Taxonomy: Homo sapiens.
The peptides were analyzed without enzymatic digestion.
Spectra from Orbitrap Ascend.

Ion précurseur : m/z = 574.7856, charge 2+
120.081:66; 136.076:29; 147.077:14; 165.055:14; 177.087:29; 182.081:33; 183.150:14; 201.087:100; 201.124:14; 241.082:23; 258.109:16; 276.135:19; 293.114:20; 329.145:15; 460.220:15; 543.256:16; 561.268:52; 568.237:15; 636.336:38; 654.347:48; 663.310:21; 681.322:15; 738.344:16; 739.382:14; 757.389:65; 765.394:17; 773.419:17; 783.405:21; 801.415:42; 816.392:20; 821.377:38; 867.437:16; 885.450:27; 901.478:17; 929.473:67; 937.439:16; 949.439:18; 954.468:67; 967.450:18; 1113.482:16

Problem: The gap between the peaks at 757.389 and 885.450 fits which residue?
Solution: Difference 128.061, in line with glutamine (Q) (residue mass 128.059).

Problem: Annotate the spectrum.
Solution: 177.087 [y2 +SA]; 460.220 [b4]; 561.268 [b5 +T]; 757.389 [b7 +PV]; 885.450 [b8 +Q]; 543.256 [b5-H2O]; 739.382 [b7-H2O]; 867.437 [b8-H2O]; 954.468 [b9-H2O]; 120.081 [F immonium]

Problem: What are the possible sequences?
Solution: SPFQTPVQSSA
Match probability: 99%
Runners-up: nothing close
Probably co-isolated: DLDHSIGTQY, 2+, precursor 574.77. Ions: 182.081 [y1]; 568.237 [b5]; 681.322 [b6]; 738.344 [b7]; 967.450 [b9]